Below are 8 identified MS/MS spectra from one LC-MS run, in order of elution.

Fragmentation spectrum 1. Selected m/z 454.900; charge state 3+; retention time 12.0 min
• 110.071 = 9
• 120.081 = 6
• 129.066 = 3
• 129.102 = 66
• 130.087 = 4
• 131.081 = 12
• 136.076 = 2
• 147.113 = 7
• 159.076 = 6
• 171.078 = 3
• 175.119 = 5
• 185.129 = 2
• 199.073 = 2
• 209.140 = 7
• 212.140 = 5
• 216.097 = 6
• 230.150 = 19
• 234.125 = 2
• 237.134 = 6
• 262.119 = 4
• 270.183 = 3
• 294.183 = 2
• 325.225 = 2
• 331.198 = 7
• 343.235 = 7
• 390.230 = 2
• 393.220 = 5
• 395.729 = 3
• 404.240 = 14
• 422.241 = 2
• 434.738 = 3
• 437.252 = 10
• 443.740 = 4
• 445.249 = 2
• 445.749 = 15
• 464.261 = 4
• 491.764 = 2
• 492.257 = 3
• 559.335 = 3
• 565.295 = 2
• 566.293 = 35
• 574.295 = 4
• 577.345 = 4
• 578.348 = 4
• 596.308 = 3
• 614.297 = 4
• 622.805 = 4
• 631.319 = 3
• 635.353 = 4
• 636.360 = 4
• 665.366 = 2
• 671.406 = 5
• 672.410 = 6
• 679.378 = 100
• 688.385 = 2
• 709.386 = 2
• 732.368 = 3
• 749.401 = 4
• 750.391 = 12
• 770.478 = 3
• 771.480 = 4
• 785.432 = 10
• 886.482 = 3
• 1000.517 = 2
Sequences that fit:
1. TNFNTPEHKFK (very high, 99%)
Calculated mass: 1361.6728 Da
Backbone bonds with an ion: 9 of 10
Residues the ladder does not order: H8-K9
Peak assignments:
• 110.071 = 9 <H immonium>
• 120.081 = 6 <F immonium>
• 129.066 = 3 <?>
• 129.102 = 66 <y1-18>
• 130.087 = 4 <y1-17>
• 131.081 = 12 <?>
• 136.076 = 2 <?>
• 147.113 = 7 <y1>
• 159.076 = 6 <?>
• 171.078 = 3 <?>
• 175.119 = 5 <?>
• 185.129 = 2 <?>
• 199.073 = 2 <b2-17>
• 209.140 = 7 <?>
• 212.140 = 5 <?>
• 216.097 = 6 <b2>
• 230.150 = 19 <?>
• 234.125 = 2 <?>
• 237.134 = 6 <?>
• 262.119 = 4 <?>
• 270.183 = 3 <?>
• 294.183 = 2 <y2>
• 325.225 = 2 <?>
• 331.198 = 7 <?>
• 343.235 = 7 <?>
• 390.230 = 2 <?>
• 393.220 = 5 <y6^2>
• 395.729 = 3 <?>
• 404.240 = 14 <?>
• 422.241 = 2 <?>
• 434.738 = 3 <y7-18^2>
• 437.252 = 10 <?>
• 443.740 = 4 <y7^2>
• 445.249 = 2 <?>
• 445.749 = 15 <?>
• 464.261 = 4 <?>
• 491.764 = 2 <y8-18^2>
• 492.257 = 3 <y8-17^2>
• 559.335 = 3 <y4>
• 565.295 = 2 <y9-18^2>
• 566.293 = 35 <?>
• 574.295 = 4 <y9^2>
• 577.345 = 4 <?>
• 578.348 = 4 <?>
• 596.308 = 3 <?>
• 614.297 = 4 <?>
• 622.805 = 4 <y10-17^2>
• 631.319 = 3 <y10^2>
• 635.353 = 4 <?>
• 636.360 = 4 <?>
• 665.366 = 2 <?>
• 671.406 = 5 <?>
• 672.410 = 6 <?>
• 679.378 = 100 <?>
• 688.385 = 2 <y5>
• 709.386 = 2 <?>
• 732.368 = 3 <?>
• 749.401 = 4 <?>
• 750.391 = 12 <?>
• 770.478 = 3 <?>
• 771.480 = 4 <?>
• 785.432 = 10 <y6>
• 886.482 = 3 <y7>
• 1000.517 = 2 <y8>
Probable co-eluting peptide: TKIEYVR (2+, m/z 454.77): y1 175.119, b2 230.150, b3 343.235, y3 437.252, y4 566.293, y5 679.378

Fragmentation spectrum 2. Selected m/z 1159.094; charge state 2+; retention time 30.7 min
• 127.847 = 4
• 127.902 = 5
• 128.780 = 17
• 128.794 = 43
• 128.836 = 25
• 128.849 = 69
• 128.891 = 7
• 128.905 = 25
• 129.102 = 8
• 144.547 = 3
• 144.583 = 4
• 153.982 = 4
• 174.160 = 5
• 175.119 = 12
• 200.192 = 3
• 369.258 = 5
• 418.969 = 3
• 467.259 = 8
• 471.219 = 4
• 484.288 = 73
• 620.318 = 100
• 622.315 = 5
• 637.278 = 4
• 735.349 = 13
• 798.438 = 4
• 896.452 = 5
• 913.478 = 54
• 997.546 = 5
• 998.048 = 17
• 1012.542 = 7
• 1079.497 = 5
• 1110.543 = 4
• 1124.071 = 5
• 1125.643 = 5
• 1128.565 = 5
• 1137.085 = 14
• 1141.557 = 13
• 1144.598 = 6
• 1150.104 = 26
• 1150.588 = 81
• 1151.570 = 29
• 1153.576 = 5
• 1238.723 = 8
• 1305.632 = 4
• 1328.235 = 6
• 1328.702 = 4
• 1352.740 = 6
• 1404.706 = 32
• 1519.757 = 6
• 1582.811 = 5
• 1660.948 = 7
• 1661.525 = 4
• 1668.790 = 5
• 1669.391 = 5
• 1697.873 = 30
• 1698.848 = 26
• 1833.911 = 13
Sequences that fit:
1. RLVDVSQDVIINTEDC[+71.0371]GTLR (high, 90%)
Peak assignments:
• 127.847 = 4 <?>
• 127.902 = 5 <?>
• 128.780 = 17 <?>
• 128.794 = 43 <?>
• 128.836 = 25 <?>
• 128.849 = 69 <?>
• 128.891 = 7 <?>
• 128.905 = 25 <?>
• 129.102 = 8 <?>
• 144.547 = 3 <?>
• 144.583 = 4 <?>
• 153.982 = 4 <?>
• 174.160 = 5 <?>
• 175.119 = 12 <y1>
• 200.192 = 3 <?>
• 369.258 = 5 <b3>
• 418.969 = 3 <?>
• 467.259 = 8 <b4-17>
• 471.219 = 4 <?>
• 484.288 = 73 <b4>
• 620.318 = 100 <y5>
• 622.315 = 5 <?>
• 637.278 = 4 <?>
• 735.349 = 13 <y6>
• 798.438 = 4 <b7>
• 896.452 = 5 <b8-17>
• 913.478 = 54 <b8>
• 997.546 = 5 <?>
• 998.048 = 17 <?>
• 1012.542 = 7 <b9>
• 1079.497 = 5 <y9>
• 1110.543 = 4 <?>
• 1124.071 = 5 <?>
• 1125.643 = 5 <b10>
• 1128.565 = 5 <?>
• 1137.085 = 14 <?>
• 1141.557 = 13 <?>
• 1144.598 = 6 <?>
• 1150.104 = 26 <precursor-18^2>
• 1150.588 = 81 <precursor-17^2>
• 1151.570 = 29 <?>
• 1153.576 = 5 <?>
• 1238.723 = 8 <b11>
• 1305.632 = 4 <y11>
• 1328.235 = 6 <?>
• 1328.702 = 4 <?>
• 1352.740 = 6 <b12>
• 1404.706 = 32 <y12>
• 1519.757 = 6 <y13>
• 1582.811 = 5 <?>
• 1660.948 = 7 <?>
• 1661.525 = 4 <?>
• 1668.790 = 5 <?>
• 1669.391 = 5 <?>
• 1697.873 = 30 <b15>
• 1698.848 = 26 <?>
• 1833.911 = 13 <y16>

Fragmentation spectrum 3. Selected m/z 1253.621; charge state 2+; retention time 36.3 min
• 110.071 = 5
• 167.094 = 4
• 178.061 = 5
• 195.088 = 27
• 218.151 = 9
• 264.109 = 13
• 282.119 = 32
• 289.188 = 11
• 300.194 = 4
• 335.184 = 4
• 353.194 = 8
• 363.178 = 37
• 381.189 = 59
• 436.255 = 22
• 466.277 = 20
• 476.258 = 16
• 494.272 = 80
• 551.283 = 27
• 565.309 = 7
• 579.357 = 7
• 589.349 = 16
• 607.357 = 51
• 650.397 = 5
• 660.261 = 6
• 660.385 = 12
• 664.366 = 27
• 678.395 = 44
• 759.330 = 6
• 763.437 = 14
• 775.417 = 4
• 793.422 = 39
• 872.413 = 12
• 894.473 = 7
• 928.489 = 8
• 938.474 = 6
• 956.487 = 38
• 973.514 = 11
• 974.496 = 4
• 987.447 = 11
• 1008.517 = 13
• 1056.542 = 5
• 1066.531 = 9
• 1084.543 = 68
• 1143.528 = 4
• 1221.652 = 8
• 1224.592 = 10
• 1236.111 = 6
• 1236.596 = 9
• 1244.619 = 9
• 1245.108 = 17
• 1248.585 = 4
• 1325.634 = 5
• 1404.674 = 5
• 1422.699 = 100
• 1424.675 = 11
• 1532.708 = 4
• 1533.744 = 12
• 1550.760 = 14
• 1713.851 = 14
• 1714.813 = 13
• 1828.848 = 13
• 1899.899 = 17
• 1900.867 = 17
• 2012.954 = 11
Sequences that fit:
1. GHSVILADYQPTSENMVIDFAAK (very high, 99%)
Calculated mass: 2505.2210 Da
Backbone bonds with an ion: 19 of 22
Residues the ladder does not order: G1-H2, S13-E14, A22-K23
Peak assignments:
• 110.071 = 5 <H immonium>
• 167.094 = 4 <a2>
• 178.061 = 5 <?>
• 195.088 = 27 <b2>
• 218.151 = 9 <y2>
• 264.109 = 13 <b3-18>
• 282.119 = 32 <b3>
• 289.188 = 11 <y3>
• 300.194 = 4 <int SVI>
• 335.184 = 4 <?>
• 353.194 = 8 <a4>
• 363.178 = 37 <b4-18>
• 381.189 = 59 <b4>
• 436.255 = 22 <y4>
• 466.277 = 20 <a5>
• 476.258 = 16 <b5-18>
• 494.272 = 80 <b5>
• 551.283 = 27 <y5>
• 565.309 = 7 <?>
• 579.357 = 7 <?>
• 589.349 = 16 <b6-18>
• 607.357 = 51 <b6>
• 650.397 = 5 <a7>
• 660.261 = 6 <?>
• 660.385 = 12 <b7-18>
• 664.366 = 27 <y6>
• 678.395 = 44 <b7>
• 759.330 = 6 <?>
• 763.437 = 14 <y7>
• 775.417 = 4 <b8-18>
• 793.422 = 39 <b8>
• 872.413 = 12 <b16^2>
• 894.473 = 7 <y8>
• 928.489 = 8 <a9>
• 938.474 = 6 <b9-18>
• 956.487 = 38 <b9>
• 973.514 = 11 <?>
• 974.496 = 4 <?>
• 987.447 = 11 <?>
• 1008.517 = 13 <y9>
• 1056.542 = 5 <a10>
• 1066.531 = 9 <b10-18>
• 1084.543 = 68 <b10>
• 1143.528 = 4 <?>
• 1221.652 = 8 <?>
• 1224.592 = 10 <y11>
• 1236.111 = 6 <?>
• 1236.596 = 9 <?>
• 1244.619 = 9 <precursor-18^2>
• 1245.108 = 17 <precursor-17^2>
• 1248.585 = 4 <?>
• 1325.634 = 5 <y12>
• 1404.674 = 5 <y13-18>
• 1422.699 = 100 <y13>
• 1424.675 = 11 <?>
• 1532.708 = 4 <?>
• 1533.744 = 12 <y14-17>
• 1550.760 = 14 <y14>
• 1713.851 = 14 <?>
• 1714.813 = 13 <?>
• 1828.848 = 13 <y16>
• 1899.899 = 17 <y17>
• 1900.867 = 17 <?>
• 2012.954 = 11 <y18>

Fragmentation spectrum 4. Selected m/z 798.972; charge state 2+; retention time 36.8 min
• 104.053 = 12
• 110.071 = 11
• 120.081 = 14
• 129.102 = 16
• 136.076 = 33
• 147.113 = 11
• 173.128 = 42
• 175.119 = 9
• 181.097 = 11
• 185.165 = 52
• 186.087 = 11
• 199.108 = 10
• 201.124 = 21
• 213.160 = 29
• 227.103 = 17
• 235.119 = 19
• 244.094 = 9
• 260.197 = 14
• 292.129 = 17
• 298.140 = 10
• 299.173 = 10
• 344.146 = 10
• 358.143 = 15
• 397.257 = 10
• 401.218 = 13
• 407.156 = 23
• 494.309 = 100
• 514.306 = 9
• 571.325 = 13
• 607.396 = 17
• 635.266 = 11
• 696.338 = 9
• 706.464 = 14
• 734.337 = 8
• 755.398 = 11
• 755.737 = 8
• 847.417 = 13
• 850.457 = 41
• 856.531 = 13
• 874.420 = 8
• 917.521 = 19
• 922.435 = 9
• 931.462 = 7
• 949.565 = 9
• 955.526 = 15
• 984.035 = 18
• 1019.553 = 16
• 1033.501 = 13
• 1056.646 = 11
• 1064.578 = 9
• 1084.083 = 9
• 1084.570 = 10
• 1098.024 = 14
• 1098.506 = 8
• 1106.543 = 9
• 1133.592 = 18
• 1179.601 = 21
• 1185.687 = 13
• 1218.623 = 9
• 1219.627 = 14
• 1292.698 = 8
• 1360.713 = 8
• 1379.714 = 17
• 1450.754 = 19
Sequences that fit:
1. ANILESITLKPLER (high, 90%)
Calculated mass: 1595.9247 Da
Backbone bonds with an ion: 7 of 13
Residues the ladder does not order: A1-N2, S6-I7, T8-K10, P11-E13
Peak assignments:
• 104.053 = 12 <?>
• 110.071 = 11 <?>
• 120.081 = 14 <?>
• 129.102 = 16 <?>
• 136.076 = 33 <?>
• 147.113 = 11 <?>
• 173.128 = 42 <?>
• 175.119 = 9 <y1>
• 181.097 = 11 <?>
• 185.165 = 52 <?>
• 186.087 = 11 <b2>
• 199.108 = 10 <?>
• 201.124 = 21 <?>
• 213.160 = 29 <?>
• 227.103 = 17 <?>
• 235.119 = 19 <?>
• 244.094 = 9 <?>
• 260.197 = 14 <?>
• 292.129 = 17 <?>
• 298.140 = 10 <?>
• 299.173 = 10 <b3>
• 344.146 = 10 <?>
• 358.143 = 15 <?>
• 397.257 = 10 <?>
• 401.218 = 13 <?>
• 407.156 = 23 <?>
• 494.309 = 100 <?>
• 514.306 = 9 <y4>
• 571.325 = 13 <?>
• 607.396 = 17 <?>
• 635.266 = 11 <?>
• 696.338 = 9 <?>
• 706.464 = 14 <?>
• 734.337 = 8 <?>
• 755.398 = 11 <?>
• 755.737 = 8 <?>
• 847.417 = 13 <?>
• 850.457 = 41 <?>
• 856.531 = 13 <y7>
• 874.420 = 8 <?>
• 917.521 = 19 <?>
• 922.435 = 9 <?>
• 931.462 = 7 <?>
• 949.565 = 9 <?>
• 955.526 = 15 <?>
• 984.035 = 18 <?>
• 1019.553 = 16 <?>
• 1033.501 = 13 <?>
• 1056.646 = 11 <y9>
• 1064.578 = 9 <?>
• 1084.083 = 9 <?>
• 1084.570 = 10 <?>
• 1098.024 = 14 <?>
• 1098.506 = 8 <?>
• 1106.543 = 9 <?>
• 1133.592 = 18 <?>
• 1179.601 = 21 <?>
• 1185.687 = 13 <y10>
• 1218.623 = 9 <?>
• 1219.627 = 14 <?>
• 1292.698 = 8 <?>
• 1360.713 = 8 <?>
• 1379.714 = 17 <?>
• 1450.754 = 19 <?>

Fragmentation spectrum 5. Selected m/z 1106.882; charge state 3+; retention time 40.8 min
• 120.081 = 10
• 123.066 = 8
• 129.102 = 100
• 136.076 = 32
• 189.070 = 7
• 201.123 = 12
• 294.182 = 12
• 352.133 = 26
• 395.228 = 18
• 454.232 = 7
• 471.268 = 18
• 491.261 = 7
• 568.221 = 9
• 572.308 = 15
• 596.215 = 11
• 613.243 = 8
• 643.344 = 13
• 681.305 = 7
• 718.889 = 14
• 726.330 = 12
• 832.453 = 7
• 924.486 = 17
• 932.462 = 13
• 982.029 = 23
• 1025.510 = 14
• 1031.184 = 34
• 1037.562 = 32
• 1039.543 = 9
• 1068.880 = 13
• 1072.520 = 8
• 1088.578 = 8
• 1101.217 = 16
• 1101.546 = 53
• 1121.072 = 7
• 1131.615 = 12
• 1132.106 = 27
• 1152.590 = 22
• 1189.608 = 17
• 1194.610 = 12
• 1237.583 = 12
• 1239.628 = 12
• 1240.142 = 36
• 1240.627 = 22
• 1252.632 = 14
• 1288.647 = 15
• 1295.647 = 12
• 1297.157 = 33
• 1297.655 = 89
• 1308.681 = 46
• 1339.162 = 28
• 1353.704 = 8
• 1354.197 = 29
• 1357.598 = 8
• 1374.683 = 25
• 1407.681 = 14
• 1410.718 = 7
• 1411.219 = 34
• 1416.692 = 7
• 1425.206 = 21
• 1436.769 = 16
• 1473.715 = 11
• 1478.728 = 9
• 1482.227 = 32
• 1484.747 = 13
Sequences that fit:
1. MGYFNIDTDSTPENLVFNKTVGLRDSWAK (high, 90%)
Calculated mass: 3317.6027 Da
Backbone bonds with an ion: 9 of 28
Residues the ladder does not order: M1-G2, T8-D9, S10-T11, P12-D25, S26-K29
Peak assignments:
• 120.081 = 10 <F immonium>
• 123.066 = 8 <?>
• 129.102 = 100 <y1-18>
• 136.076 = 32 <Y immonium>
• 189.070 = 7 <b2>
• 201.123 = 12 <y2-17>
• 294.182 = 12 <?>
• 352.133 = 26 <b3>
• 395.228 = 18 <?>
• 454.232 = 7 <int PENL>
• 471.268 = 18 <?>
• 491.261 = 7 <y4>
• 568.221 = 9 <?>
• 572.308 = 15 <?>
• 596.215 = 11 <b5-17>
• 613.243 = 8 <b5>
• 643.344 = 13 <?>
• 681.305 = 7 <?>
• 718.889 = 14 <?>
• 726.330 = 12 <b6>
• 832.453 = 7 <?>
• 924.486 = 17 <?>
• 932.462 = 13 <?>
• 982.029 = 23 <?>
• 1025.510 = 14 <?>
• 1031.184 = 34 <?>
• 1037.562 = 32 <y18^2>
• 1039.543 = 9 <?>
• 1068.880 = 13 <?>
• 1072.520 = 8 <?>
• 1088.578 = 8 <?>
• 1101.217 = 16 <precursor-17^3>
• 1101.546 = 53 <precursor-17^3 13C>
• 1121.072 = 7 <?>
• 1131.615 = 12 <y20^2>
• 1132.106 = 27 <?>
• 1152.590 = 22 <?>
• 1189.608 = 17 <?>
• 1194.610 = 12 <?>
• 1237.583 = 12 <?>
• 1239.628 = 12 <y22^2>
• 1240.142 = 36 <?>
• 1240.627 = 22 <?>
• 1252.632 = 14 <?>
• 1288.647 = 15 <y23-17^2>
• 1295.647 = 12 <?>
• 1297.157 = 33 <y23^2>
• 1297.655 = 89 <y23^2 13C>
• 1308.681 = 46 <?>
• 1339.162 = 28 <?>
• 1353.704 = 8 <y24^2>
• 1354.197 = 29 <?>
• 1357.598 = 8 <?>
• 1374.683 = 25 <?>
• 1407.681 = 14 <?>
• 1410.718 = 7 <y25^2>
• 1411.219 = 34 <?>
• 1416.692 = 7 <?>
• 1425.206 = 21 <?>
• 1436.769 = 16 <?>
• 1473.715 = 11 <?>
• 1478.728 = 9 <?>
• 1482.227 = 32 <?>
• 1484.747 = 13 <?>

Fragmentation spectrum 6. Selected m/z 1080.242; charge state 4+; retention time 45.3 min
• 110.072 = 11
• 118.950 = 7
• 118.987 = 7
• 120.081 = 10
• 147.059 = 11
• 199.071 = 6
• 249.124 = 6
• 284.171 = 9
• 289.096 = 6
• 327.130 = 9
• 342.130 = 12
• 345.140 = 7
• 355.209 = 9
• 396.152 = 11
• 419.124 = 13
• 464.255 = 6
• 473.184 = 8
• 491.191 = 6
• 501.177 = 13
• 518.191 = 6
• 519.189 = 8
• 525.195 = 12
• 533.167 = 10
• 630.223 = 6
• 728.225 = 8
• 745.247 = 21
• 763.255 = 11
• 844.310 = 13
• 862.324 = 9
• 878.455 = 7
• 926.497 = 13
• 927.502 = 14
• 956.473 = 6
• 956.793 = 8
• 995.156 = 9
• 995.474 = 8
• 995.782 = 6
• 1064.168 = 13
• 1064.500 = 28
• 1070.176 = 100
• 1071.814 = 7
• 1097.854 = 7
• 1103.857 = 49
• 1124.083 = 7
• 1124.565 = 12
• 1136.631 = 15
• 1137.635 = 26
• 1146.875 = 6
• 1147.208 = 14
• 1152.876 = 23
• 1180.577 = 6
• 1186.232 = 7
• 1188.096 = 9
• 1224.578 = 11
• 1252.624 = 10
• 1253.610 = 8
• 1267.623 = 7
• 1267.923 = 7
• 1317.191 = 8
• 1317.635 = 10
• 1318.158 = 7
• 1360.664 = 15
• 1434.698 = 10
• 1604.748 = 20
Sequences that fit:
1. ETNC[+71.0371]EDVFTPEDFSEEQTMMKEAVAEFNEREIIAHK (high, 90%)
Peak assignments:
• 110.072 = 11 <H immonium>
• 118.950 = 7 <?>
• 118.987 = 7 <?>
• 120.081 = 10 <F immonium>
• 147.059 = 11 <?>
• 199.071 = 6 <?>
• 249.124 = 6 <int FT>
• 284.171 = 9 <y2>
• 289.096 = 6 <int NC[+71.0371]>
• 327.130 = 9 <b3-18>
• 342.130 = 12 <int PED>
• 345.140 = 7 <b3>
• 355.209 = 9 <y3>
• 396.152 = 11 <?>
• 419.124 = 13 <int C[+71.0371]ED>
• 464.255 = 6 <?>
• 473.184 = 8 <?>
• 491.191 = 6 <a4>
• 501.177 = 13 <b4-18>
• 518.191 = 6 <int C[+71.0371]EDV>
• 519.189 = 8 <b4>
• 525.195 = 12 <?>
• 533.167 = 10 <int NC[+71.0371]ED>
• 630.223 = 6 <b5-18>
• 728.225 = 8 <?>
• 745.247 = 21 <b6-18>
• 763.255 = 11 <b6>
• 844.310 = 13 <b7-18>
• 862.324 = 9 <b7>
• 878.455 = 7 <y15^2>
• 926.497 = 13 <?>
• 927.502 = 14 <?>
• 956.473 = 6 <y24^3>
• 956.793 = 8 <?>
• 995.156 = 9 <?>
• 995.474 = 8 <?>
• 995.782 = 6 <?>
• 1064.168 = 13 <?>
• 1064.500 = 28 <?>
• 1070.176 = 100 <y27^3>
• 1071.814 = 7 <?>
• 1097.854 = 7 <?>
• 1103.857 = 49 <y28^3>
• 1124.083 = 7 <y19^2>
• 1124.565 = 12 <?>
• 1136.631 = 15 <?>
• 1137.635 = 26 <?>
• 1146.875 = 6 <?>
• 1147.208 = 14 <?>
• 1152.876 = 23 <y29^3>
• 1180.577 = 6 <?>
• 1186.232 = 7 <?>
• 1188.096 = 9 <y20^2>
• 1224.578 = 11 <?>
• 1252.624 = 10 <y21^2>
• 1253.610 = 8 <?>
• 1267.623 = 7 <?>
• 1267.923 = 7 <?>
• 1317.191 = 8 <?>
• 1317.635 = 10 <?>
• 1318.158 = 7 <?>
• 1360.664 = 15 <y23^2>
• 1434.698 = 10 <?>
• 1604.748 = 20 <y27^2>

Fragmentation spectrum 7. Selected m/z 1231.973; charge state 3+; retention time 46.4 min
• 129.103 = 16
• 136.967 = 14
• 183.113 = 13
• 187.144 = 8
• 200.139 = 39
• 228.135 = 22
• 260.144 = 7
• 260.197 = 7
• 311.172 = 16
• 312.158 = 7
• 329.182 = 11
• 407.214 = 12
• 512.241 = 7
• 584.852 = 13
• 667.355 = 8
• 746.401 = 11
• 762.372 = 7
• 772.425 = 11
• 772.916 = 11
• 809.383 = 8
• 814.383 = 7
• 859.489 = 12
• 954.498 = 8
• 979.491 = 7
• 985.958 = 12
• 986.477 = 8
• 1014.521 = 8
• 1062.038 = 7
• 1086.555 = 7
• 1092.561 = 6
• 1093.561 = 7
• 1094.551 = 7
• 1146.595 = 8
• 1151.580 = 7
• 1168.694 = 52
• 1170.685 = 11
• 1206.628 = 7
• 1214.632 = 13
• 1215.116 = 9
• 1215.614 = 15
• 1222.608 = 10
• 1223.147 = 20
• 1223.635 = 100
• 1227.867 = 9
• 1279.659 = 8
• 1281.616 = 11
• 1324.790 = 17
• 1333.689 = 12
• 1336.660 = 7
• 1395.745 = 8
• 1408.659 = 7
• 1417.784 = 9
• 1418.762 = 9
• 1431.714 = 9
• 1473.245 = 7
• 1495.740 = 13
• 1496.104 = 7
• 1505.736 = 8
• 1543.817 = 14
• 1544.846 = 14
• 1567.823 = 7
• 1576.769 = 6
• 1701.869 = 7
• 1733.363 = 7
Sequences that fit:
1. KMFPC[+71.0371]STLLEGEYGLNDLC[+71.0371]IGVPVILGKDGIEK (high, 90%)
Peak assignments:
• 129.103 = 16 <y1-18>
• 136.967 = 14 <?>
• 183.113 = 13 <?>
• 187.144 = 8 <?>
• 200.139 = 39 <?>
• 228.135 = 22 <?>
• 260.144 = 7 <b2>
• 260.197 = 7 <?>
• 311.172 = 16 <?>
• 312.158 = 7 <?>
• 329.182 = 11 <?>
• 407.214 = 12 <b3>
• 512.241 = 7 <?>
• 584.852 = 13 <y11^2>
• 667.355 = 8 <?>
• 746.401 = 11 <y7>
• 762.372 = 7 <?>
• 772.425 = 11 <?>
• 772.916 = 11 <?>
• 809.383 = 8 <?>
• 814.383 = 7 <b14^2>
• 859.489 = 12 <y8>
• 954.498 = 8 <?>
• 979.491 = 7 <b8>
• 985.958 = 12 <?>
• 986.477 = 8 <?>
• 1014.521 = 8 <?>
• 1062.038 = 7 <?>
• 1086.555 = 7 <?>
• 1092.561 = 6 <b9>
• 1093.561 = 7 <b9 13C>
• 1094.551 = 7 <?>
• 1146.595 = 8 <?>
• 1151.580 = 7 <?>
• 1168.694 = 52 <y11>
• 1170.685 = 11 <?>
• 1206.628 = 7 <?>
• 1214.632 = 13 <?>
• 1215.116 = 9 <?>
• 1215.614 = 15 <?>
• 1222.608 = 10 <?>
• 1223.147 = 20 <?>
• 1223.635 = 100 <?>
• 1227.867 = 9 <?>
• 1279.659 = 8 <?>
• 1281.616 = 11 <?>
• 1324.790 = 17 <y13>
• 1333.689 = 12 <?>
• 1336.660 = 7 <?>
• 1395.745 = 8 <?>
• 1408.659 = 7 <?>
• 1417.784 = 9 <?>
• 1418.762 = 9 <?>
• 1431.714 = 9 <?>
• 1473.245 = 7 <?>
• 1495.740 = 13 <?>
• 1496.104 = 7 <?>
• 1505.736 = 8 <?>
• 1543.817 = 14 <?>
• 1544.846 = 14 <?>
• 1567.823 = 7 <?>
• 1576.769 = 6 <?>
• 1701.869 = 7 <?>
• 1733.363 = 7 <?>

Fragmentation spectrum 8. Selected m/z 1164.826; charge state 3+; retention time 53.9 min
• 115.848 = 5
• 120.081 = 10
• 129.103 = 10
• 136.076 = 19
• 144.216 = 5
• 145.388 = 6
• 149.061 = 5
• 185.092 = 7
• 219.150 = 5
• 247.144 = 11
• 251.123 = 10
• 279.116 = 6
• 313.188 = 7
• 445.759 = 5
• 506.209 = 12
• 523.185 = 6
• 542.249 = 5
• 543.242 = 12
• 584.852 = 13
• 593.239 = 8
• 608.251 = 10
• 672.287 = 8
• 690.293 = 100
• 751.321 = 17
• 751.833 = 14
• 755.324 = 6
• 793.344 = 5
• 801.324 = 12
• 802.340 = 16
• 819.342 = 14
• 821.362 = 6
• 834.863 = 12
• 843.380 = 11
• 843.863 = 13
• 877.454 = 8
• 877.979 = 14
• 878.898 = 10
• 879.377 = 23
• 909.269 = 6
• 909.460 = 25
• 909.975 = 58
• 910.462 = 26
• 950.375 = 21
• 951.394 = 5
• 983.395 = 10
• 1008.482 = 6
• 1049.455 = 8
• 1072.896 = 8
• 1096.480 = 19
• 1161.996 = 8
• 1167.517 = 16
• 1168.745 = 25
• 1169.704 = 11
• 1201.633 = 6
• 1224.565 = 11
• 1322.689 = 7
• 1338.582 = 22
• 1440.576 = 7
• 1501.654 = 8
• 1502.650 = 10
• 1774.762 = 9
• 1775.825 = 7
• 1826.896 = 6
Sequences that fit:
1. (pyro)-QLMDHPDYLAGNYTTAFMEDFVMEPSKDDE (high, 90%)
Calculated mass: 3491.4520 Da
Backbone bonds with an ion: 14 of 29
Residues the ladder does not order: Q1-H5, P6-Y8, G11-N12, T14-A16, F17-M18, E19-F21, K27-E30
Peak assignments:
• 115.848 = 5 <?>
• 120.081 = 10 <F immonium>
• 129.103 = 10 <?>
• 136.076 = 19 <Y immonium>
• 144.216 = 5 <?>
• 145.388 = 6 <?>
• 149.061 = 5 <?>
• 185.092 = 7 <int PS>
• 219.150 = 5 <int FV-28>
• 247.144 = 11 <int FV>
• 251.123 = 10 <int FM-28>
• 279.116 = 6 <int FM>
• 313.188 = 7 <int PSK>
• 445.759 = 5 <?>
• 506.209 = 12 <y4>
• 523.185 = 6 <int FMED>
• 542.249 = 5 <?>
• 543.242 = 12 <int PSKDD>
• 584.852 = 13 <?>
• 593.239 = 8 <y5>
• 608.251 = 10 <b5>
• 672.287 = 8 <y6-18>
• 690.293 = 100 <y6>
• 751.321 = 17 <b13^2>
• 751.833 = 14 <?>
• 755.324 = 6 <?>
• 793.344 = 5 <b14-17^2>
• 801.324 = 12 <y7-18>
• 802.340 = 16 <?>
• 819.342 = 14 <y7>
• 821.362 = 6 <?>
• 834.863 = 12 <?>
• 843.380 = 11 <b15-18^2>
• 843.863 = 13 <b15-17^2>
• 877.454 = 8 <?>
• 877.979 = 14 <?>
• 878.898 = 10 <b16-18^2>
• 879.377 = 23 <b16-17^2>
• 909.269 = 6 <?>
• 909.460 = 25 <?>
• 909.975 = 58 <?>
• 910.462 = 26 <?>
• 950.375 = 21 <y8>
• 951.394 = 5 <?>
• 983.395 = 10 <b8>
• 1008.482 = 6 <?>
• 1049.455 = 8 <y9>
• 1072.896 = 8 <?>
• 1096.480 = 19 <b9>
• 1161.996 = 8 <?>
• 1167.517 = 16 <b10>
• 1168.745 = 25 <?>
• 1169.704 = 11 <?>
• 1201.633 = 6 <?>
• 1224.565 = 11 <?>
• 1322.689 = 7 <?>
• 1338.582 = 22 <b12>
• 1440.576 = 7 <y12>
• 1501.654 = 8 <b13>
• 1502.650 = 10 <y26-18^2>
• 1774.762 = 9 <b16>
• 1775.825 = 7 <?>
• 1826.896 = 6 <?>

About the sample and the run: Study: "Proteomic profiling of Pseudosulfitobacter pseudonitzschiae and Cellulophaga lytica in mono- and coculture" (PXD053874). The study's record names Cellulophaga lytica and Pseudosulfitobacter pseudonitzschiae. The sample: material: cells from agar colonies; medium: RMAR agar (1.2% agar). Digested with trypsin. For these measurements the instrument was Orbitrap Exploris 480 and fragmentation was done by HCD.